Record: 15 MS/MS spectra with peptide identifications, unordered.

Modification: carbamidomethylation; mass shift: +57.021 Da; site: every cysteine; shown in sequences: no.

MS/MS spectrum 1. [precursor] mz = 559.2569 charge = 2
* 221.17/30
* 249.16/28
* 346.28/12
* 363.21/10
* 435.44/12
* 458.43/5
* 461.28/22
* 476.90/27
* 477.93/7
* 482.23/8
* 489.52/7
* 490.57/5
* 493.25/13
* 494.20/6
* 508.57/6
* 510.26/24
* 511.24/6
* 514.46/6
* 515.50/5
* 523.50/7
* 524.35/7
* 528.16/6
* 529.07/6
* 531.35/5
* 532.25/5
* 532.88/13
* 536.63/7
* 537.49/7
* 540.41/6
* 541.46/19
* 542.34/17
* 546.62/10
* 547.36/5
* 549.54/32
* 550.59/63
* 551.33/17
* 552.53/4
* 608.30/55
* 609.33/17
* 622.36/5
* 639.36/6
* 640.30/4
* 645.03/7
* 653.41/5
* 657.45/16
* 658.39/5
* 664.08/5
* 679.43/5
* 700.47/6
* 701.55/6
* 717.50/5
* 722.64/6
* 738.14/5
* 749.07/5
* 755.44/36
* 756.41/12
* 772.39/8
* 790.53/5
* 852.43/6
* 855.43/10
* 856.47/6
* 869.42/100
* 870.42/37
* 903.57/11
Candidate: TFNFFDGNR
Estimated probability: 0.99
Fragment annotation: 869.42 y7, 550.59 precursor-H2O 2+, 608.30 y5, 870.42 y7 iso1, 755.44 y6, 221.17 a2, 249.16 b2, 510.26 b4, 461.28 y4, 609.33 y5 iso1, 657.45 b5, 493.25 b4-NH3, 435.44 y7 2+, 346.28 y3, 756.41 y6 iso1, 363.21 b3, 772.39 b6, 511.24 b4 iso1, 852.43 y7-NH3, 494.20 b4-NH3 iso1, 639.36 b5-H2O, 658.39 b5 iso1

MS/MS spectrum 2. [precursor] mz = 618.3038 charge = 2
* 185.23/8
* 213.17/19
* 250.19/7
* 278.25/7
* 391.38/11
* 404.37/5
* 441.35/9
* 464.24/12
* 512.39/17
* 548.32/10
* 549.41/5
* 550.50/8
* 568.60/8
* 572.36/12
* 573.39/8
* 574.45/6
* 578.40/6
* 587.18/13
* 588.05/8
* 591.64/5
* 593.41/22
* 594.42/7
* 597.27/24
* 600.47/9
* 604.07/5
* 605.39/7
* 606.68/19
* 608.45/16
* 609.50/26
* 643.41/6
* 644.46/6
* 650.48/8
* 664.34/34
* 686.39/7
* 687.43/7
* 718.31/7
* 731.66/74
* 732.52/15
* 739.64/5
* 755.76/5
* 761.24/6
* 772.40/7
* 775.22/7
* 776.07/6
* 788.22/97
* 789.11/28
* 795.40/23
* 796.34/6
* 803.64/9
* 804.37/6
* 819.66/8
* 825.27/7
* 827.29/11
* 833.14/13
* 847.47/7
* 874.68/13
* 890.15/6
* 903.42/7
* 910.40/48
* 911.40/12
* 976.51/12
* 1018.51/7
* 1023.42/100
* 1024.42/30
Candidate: VLLDMAEMDAK
Estimated probability: 0.99
Fragment annotation: 1023.42 y9, 910.40 y8, 664.34 y6, 1024.42 y9 iso1, 609.50 precursor-H2O 2+, 795.40 y7, 593.41 y5, 213.17 b2, 512.39 y9 2+, 911.40 y8 iso1, 572.36 b5, 464.24 y4, 441.35 b4, 185.23 a2, 1018.51 b9, 772.40 b7, 903.42 b8, 594.42 y5 iso1, 796.34 y7 iso1, 643.41 b6

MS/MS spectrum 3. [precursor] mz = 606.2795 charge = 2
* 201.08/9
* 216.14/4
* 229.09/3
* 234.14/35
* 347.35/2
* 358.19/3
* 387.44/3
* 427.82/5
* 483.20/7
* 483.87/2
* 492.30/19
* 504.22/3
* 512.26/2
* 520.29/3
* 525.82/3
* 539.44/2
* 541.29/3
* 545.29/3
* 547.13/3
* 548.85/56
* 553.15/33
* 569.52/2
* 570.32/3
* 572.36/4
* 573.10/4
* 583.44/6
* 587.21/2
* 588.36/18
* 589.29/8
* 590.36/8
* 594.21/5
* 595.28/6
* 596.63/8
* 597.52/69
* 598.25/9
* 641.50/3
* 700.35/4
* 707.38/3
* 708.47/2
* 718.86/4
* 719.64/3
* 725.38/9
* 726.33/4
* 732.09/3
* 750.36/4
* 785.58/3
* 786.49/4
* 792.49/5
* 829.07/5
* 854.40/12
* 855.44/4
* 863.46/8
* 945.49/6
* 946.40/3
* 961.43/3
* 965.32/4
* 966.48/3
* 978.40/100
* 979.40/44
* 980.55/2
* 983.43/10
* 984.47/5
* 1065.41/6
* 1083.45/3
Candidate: DIEEGRYDSK
Estimated probability: 0.99
Fragment annotation: 978.40 b8, 597.52 precursor-H2O 2+, 548.85 y9 2+, 979.40 b8 iso1, 234.14 y2, 492.30 y8 2+, 854.40 y7, 983.43 y8, 725.38 y6, 598.25 precursor-NH3 2+, 201.08 a2, 863.46 b7, 1065.41 b9, 984.47 y8 iso1, 216.14 y2-H2O, 855.44 y7 iso1, 726.33 y6 iso1, 700.35 b6, 707.38 y6-H2O, 229.09 b2, 358.19 b3, 961.43 b8-NH3, 512.26 y4

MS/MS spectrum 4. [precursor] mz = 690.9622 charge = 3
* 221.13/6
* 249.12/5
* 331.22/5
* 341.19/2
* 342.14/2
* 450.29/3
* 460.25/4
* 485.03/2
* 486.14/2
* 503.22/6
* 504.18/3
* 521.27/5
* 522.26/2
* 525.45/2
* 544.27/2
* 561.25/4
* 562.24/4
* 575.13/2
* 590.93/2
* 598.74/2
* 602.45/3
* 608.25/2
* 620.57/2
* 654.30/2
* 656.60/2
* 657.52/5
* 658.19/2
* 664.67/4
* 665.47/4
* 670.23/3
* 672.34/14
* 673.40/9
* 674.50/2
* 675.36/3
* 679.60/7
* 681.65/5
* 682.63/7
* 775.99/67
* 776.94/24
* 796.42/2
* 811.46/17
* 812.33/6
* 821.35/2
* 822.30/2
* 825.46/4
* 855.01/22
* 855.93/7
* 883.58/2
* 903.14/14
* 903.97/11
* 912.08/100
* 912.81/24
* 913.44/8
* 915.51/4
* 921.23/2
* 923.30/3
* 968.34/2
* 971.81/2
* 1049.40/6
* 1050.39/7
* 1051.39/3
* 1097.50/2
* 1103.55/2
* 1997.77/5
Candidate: TFNSAPSDDFYYYSEKH
Estimated probability: 0.90
Fragment annotation: 912.08 y15 2+, 775.99 y12 2+, 855.01 y14 2+, 811.46 y13 2+, 903.14 y15-H2O 2+, 503.22 b5-H2O, 221.13 a2, 249.12 b2, 657.52 y16 3+, 521.27 b5, 450.29 b4, 522.26 b5 iso1

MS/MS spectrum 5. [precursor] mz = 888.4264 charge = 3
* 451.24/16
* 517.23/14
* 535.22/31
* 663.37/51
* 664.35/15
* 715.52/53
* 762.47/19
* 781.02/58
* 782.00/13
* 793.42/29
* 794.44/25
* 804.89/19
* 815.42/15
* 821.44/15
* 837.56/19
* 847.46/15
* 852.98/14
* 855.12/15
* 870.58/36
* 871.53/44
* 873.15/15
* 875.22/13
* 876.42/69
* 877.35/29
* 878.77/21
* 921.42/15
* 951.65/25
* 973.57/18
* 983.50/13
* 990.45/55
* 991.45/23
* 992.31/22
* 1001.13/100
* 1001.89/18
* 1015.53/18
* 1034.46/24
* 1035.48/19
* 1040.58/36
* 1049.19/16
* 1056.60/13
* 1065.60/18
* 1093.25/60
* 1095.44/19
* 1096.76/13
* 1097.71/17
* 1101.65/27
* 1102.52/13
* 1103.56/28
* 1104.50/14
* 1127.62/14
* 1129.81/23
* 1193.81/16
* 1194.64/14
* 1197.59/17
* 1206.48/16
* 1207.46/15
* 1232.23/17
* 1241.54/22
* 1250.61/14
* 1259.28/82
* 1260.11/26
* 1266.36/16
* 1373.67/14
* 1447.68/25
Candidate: SFGGISDQEIYSYILNNVQEQMK
Estimated probability: 0.99
Fragment annotation: 1001.13 b18 2+, 1259.28 b22 2+, 876.42 y7, 781.02 b14 2+, 990.45 y8, 715.52 b13-H2O 2+, 663.37 y5, 535.22 y4, 877.35 y7 iso1, 1103.56 y9, 1101.65 y18 2+, 1447.68 b13, 951.65 b17 2+, 1034.46 b10, 991.45 y8 iso1, 1129.81 b20 2+, 837.56 b15 2+, 762.47 y6, 1035.48 b10 iso1, 1197.59 b11, 1193.81 b21 2+, 815.42 y13 2+, 921.42 b9, 1104.50 y9 iso1, 517.23 y4-H2O

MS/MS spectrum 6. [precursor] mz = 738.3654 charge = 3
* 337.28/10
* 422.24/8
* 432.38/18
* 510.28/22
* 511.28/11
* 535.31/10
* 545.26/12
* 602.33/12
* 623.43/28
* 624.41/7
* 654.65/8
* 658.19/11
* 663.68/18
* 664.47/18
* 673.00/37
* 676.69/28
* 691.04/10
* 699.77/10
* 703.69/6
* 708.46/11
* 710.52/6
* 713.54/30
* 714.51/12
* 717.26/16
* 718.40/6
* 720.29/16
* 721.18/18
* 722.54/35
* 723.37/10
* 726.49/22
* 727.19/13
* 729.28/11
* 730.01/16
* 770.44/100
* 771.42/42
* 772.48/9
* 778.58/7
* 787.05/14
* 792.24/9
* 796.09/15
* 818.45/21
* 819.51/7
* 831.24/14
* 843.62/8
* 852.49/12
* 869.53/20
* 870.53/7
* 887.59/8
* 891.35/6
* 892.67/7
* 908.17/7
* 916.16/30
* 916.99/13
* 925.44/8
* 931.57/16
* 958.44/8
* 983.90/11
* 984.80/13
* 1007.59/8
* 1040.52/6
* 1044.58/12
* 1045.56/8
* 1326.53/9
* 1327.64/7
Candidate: EGPVGLKDFDGNDVFIFDTK
Estimated probability: 0.99
Fragment annotation: 770.44 y6, 771.42 y6 iso1, 673.00 b13 2+, 722.54 b14 2+, 916.16 y16 2+, 713.54 b14-H2O 2+, 623.43 y5, 676.69 y18 3+, 510.28 y4, 869.53 y7, 796.09 b15 2+, 831.24 y14 2+, 787.05 b15-H2O 2+, 852.49 b16 2+ or y7-NH3, 983.90 b18 2+, 535.31 b6-H2O, 422.24 b5-H2O, 843.62 b16-H2O 2+, 887.59 y15 2+, 870.53 y7 iso1, 778.58 b8-H2O, 624.41 y5 iso1, 1040.52 b10-H2O

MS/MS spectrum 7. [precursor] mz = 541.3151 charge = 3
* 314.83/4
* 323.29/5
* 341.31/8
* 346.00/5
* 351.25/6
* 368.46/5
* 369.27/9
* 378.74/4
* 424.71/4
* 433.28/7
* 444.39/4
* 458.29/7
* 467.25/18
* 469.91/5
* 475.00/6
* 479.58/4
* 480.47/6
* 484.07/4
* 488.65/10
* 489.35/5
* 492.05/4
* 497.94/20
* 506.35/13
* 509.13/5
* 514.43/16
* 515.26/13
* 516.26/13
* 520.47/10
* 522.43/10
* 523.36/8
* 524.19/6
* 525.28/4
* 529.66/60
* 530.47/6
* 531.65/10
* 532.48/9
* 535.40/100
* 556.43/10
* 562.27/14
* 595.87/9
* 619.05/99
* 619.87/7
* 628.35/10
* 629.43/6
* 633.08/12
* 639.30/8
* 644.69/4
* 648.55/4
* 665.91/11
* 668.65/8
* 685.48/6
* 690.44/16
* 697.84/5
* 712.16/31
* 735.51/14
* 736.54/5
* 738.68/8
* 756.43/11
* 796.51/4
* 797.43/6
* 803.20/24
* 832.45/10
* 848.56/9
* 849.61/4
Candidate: QASVFIQLSKPIYK
Estimated probability: 0.99
Fragment annotation: 535.40 precursor-H2O 3+, 619.05 y10 2+, 712.16 y12 2+, 735.51 y6, 756.43 b7-H2O, 520.47 y4, 628.35 b6-H2O, 488.65 y8 2+, 848.56 y7, 369.27 b4-NH3, 736.54 y6 iso1, 849.61 y7 iso1

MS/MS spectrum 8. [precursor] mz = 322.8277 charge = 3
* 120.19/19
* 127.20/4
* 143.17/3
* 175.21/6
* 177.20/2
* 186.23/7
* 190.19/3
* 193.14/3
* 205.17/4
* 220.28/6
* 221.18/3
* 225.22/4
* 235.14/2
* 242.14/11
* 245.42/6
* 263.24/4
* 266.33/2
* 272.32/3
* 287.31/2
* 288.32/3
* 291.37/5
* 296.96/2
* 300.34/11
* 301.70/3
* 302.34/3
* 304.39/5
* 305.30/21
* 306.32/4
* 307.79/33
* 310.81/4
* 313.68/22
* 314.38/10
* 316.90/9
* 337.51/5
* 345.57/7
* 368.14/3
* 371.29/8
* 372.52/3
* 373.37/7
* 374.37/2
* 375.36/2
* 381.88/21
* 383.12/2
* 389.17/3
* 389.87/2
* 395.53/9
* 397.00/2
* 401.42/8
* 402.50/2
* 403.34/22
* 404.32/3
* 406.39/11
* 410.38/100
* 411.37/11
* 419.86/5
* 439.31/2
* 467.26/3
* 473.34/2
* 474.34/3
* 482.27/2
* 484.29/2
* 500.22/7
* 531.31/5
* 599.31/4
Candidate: FGYVESHK
Estimated probability: 0.99
Fragment annotation: 410.38 y7 2+, 381.88 y6 2+, 120.19 imm F, 300.34 y5 2+, 316.90 precursor-H2O 3+, 371.29 y3, 500.22 y4, 205.17 b2, 599.31 y5, 368.14 b3, 467.26 b4

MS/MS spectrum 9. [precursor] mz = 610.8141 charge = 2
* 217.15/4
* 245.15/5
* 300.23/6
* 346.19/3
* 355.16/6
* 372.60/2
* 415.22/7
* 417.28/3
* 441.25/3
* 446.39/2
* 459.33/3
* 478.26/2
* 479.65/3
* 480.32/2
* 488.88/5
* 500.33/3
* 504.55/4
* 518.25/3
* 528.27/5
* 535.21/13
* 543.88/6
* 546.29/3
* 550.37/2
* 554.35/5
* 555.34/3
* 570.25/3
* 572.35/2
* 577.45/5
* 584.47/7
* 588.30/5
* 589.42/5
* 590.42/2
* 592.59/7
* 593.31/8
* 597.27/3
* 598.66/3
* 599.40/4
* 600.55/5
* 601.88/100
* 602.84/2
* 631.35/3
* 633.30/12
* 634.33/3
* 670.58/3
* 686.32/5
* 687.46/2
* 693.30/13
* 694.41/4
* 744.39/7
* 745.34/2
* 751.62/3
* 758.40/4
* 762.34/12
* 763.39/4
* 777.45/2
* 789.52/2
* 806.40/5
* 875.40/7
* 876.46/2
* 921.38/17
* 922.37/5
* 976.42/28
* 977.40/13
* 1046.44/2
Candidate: IMTLESELER
Estimated probability: 0.99
Fragment annotation: 601.88 precursor-H2O 2+, 976.42 y8, 977.40 y8 iso1, 762.34 y6, 633.30 y5, 744.39 y6-H2O, 875.40 y7, 588.30 b5, 528.27 y4-H2O, 245.15 b2, 217.15 a2, 763.39 y6 iso1, 346.19 b3, 570.25 b5-H2O, 546.29 y4, 417.28 y3, 441.25 b4-H2O, 634.33 y5 iso1, 459.33 b4, 876.46 y7 iso1, 1046.44 b9

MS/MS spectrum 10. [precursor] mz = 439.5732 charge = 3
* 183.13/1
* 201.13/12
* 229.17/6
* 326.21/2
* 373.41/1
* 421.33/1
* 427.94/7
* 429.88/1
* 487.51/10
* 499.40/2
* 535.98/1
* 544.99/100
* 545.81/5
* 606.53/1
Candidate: DLDDLLLTDRK
Estimated probability: 0.90
Fragment annotation: 544.99 y9 2+, 201.13 a2, 487.51 y8 2+, 229.17 b2

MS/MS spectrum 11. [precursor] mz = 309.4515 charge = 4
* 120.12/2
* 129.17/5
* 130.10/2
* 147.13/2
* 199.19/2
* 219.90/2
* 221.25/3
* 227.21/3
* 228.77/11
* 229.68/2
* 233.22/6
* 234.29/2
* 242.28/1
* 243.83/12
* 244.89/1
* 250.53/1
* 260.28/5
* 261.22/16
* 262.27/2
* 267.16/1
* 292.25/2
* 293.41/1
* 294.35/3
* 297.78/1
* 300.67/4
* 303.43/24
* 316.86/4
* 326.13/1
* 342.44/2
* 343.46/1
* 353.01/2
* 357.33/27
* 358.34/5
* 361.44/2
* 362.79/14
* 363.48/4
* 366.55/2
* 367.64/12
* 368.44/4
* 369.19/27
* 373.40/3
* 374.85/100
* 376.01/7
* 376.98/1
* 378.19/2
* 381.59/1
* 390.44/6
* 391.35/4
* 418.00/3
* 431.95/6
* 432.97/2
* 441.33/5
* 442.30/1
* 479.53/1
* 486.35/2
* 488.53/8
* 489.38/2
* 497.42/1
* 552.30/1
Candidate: LKEIQHLLIK
Estimated probability: 0.99
Fragment annotation: 374.85 y9 3+, 243.83 y4 2+, 431.95 b7 2+, 260.28 y2, 373.40 y3, 147.13 y1, 486.35 y4

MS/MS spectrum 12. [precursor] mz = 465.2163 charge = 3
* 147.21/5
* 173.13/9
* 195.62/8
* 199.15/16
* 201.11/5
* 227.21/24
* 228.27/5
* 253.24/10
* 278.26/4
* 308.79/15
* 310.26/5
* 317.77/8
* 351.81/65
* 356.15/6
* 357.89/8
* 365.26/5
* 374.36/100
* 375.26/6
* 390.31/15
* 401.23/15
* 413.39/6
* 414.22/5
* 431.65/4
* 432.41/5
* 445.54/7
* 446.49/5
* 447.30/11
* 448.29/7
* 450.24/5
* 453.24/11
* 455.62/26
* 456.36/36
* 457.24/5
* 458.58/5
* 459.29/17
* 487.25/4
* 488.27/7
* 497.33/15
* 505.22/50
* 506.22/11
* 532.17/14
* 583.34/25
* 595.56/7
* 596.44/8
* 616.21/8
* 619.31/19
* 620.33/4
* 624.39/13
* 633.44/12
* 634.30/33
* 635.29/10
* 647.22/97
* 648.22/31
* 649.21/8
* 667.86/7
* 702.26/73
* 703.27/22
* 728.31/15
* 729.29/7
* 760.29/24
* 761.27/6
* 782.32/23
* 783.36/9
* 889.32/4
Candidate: REDMDLEDSRK
Estimated probability: 0.99
Fragment annotation: 374.36 y6 2+, 647.22 b5, 505.22 y4, 634.30 y5, 648.22 b5 iso1, 760.29 b6, 619.31 y10 2+, 459.29 precursor-H2O 3+, 401.23 b3, 308.79 y5-H2O 2+, 497.33 y8 2+, 390.31 y3, 532.17 b4, 624.39 b10 2+, 506.22 y4 iso1, 253.24 y4 2+, 635.29 y5 iso1, 195.62 y3 2+, 317.77 y5 2+, 761.27 b6 iso1, 201.11 b3 2+, 147.21 y1, 487.25 y4-H2O, 889.32 b7, 431.65 y7 2+

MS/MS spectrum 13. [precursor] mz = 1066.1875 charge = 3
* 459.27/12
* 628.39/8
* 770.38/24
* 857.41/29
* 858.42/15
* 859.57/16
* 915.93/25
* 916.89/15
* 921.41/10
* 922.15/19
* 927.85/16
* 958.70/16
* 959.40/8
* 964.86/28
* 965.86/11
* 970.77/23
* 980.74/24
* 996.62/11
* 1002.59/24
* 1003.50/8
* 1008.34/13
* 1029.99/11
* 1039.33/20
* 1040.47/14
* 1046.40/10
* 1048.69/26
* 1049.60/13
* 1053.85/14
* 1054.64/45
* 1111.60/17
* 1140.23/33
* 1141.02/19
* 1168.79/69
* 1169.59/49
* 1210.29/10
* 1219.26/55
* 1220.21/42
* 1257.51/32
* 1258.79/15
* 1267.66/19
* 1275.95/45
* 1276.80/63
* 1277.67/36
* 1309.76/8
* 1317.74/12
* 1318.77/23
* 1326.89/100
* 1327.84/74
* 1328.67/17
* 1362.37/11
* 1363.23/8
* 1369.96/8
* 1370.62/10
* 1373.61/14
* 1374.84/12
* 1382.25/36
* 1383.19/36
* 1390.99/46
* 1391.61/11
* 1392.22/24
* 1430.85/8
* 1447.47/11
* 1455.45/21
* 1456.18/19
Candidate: SSLEQTNTGGVYEICCTEKPLKELPNTK
Estimated probability: 0.90
Fragment annotation: 1326.89 y23 2+, 1168.79 y20 2+, 1219.26 y21 2+, 1390.99 y24 2+, 1275.95 y22 2+, 1140.23 y19 2+, 915.93 y15 2+, 980.74 y16 2+, 970.77 y25 3+, 1455.45 y25 2+, 1111.60 y18 2+, 859.57 y14 2+, 1008.34 y26 3+, 459.27 y4, 1210.29 y21-H2O 2+, 628.39 b6-H2O, 1369.96 b24 2+

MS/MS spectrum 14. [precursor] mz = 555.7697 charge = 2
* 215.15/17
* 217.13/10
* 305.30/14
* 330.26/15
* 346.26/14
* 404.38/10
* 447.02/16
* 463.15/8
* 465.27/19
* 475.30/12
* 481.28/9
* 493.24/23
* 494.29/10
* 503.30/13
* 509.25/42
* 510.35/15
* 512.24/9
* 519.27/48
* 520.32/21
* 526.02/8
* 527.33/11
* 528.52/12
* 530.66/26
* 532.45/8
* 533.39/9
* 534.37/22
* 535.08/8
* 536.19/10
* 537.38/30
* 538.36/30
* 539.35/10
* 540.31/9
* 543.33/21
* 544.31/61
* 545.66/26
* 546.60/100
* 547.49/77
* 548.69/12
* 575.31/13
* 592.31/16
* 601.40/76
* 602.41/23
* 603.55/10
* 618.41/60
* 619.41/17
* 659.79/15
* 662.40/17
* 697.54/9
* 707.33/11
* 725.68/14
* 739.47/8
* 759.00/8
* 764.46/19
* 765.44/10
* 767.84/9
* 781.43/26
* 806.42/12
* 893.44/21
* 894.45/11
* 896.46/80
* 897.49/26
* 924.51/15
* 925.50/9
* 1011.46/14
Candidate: VDDYVDVSAK
Estimated probability: 0.99
Fragment annotation: 546.60 precursor-H2O 2+, 896.46 y8, 601.40 y6-NH3, 618.41 y6, 519.27 y5, 781.43 y7, 897.49 y8 iso1, 602.41 y6-NH3 iso1, 493.24 b4, 520.32 y5 iso1, 893.44 b8, 764.46 y7-NH3, 465.27 a4, 619.41 y6 iso1, 215.15 b2, 592.31 b5, 330.26 b3, 1011.46 y9, 305.30 y3, 806.42 b7, 475.30 b4-H2O, 894.45 b8 iso1, 707.33 b6, 404.38 y4, 765.44 y7-NH3 iso1

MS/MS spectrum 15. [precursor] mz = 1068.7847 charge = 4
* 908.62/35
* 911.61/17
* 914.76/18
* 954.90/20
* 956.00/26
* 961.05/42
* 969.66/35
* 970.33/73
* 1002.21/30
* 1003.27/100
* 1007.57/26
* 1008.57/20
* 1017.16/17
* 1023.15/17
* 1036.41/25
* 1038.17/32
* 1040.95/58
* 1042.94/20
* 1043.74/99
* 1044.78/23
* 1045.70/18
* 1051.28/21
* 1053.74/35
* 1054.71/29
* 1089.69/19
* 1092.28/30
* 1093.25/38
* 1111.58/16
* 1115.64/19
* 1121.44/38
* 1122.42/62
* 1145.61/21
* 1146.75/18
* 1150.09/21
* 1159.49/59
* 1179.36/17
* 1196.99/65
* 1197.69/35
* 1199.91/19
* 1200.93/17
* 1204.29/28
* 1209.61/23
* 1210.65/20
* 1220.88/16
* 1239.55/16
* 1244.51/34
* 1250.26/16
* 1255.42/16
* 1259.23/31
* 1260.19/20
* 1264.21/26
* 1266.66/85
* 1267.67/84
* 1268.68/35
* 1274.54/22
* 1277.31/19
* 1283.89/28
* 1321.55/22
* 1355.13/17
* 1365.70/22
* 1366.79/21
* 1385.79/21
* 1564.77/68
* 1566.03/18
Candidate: LPDGTSLLNSFPSSDTLQCVHSVVSQHVGSDVTLSTVYPK
Estimated probability: 0.90
Fragment annotation: 1266.66 y12, 1267.67 y12 iso1, 1564.77 y29 2+, 1196.99 y33 3+, 1122.42 y10 or b32 3+, 1159.49 y32 3+, 1121.44 y31 3+, 908.62 y8, 1002.21 y19 2+, 1007.57 y9, 1264.21 y23 2+, 1209.61 y11, 1321.55 b25 2+, 1365.70 y13, 1366.79 y13 iso1, 1385.79 b26 2+, 1145.61 b11, 1210.65 y11 iso1, 1008.57 y9 iso1, 1146.75 b11 iso1, 914.76 y25 3+, 1179.36 b22 2+, 911.61 b9

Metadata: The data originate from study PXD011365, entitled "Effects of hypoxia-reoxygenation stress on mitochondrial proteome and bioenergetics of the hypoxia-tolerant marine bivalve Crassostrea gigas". Sample: Magallana gigas. The peptides come from proteins digested with trypsin. Fragments were measured at unit resolution, so match them within 0.5 m/z.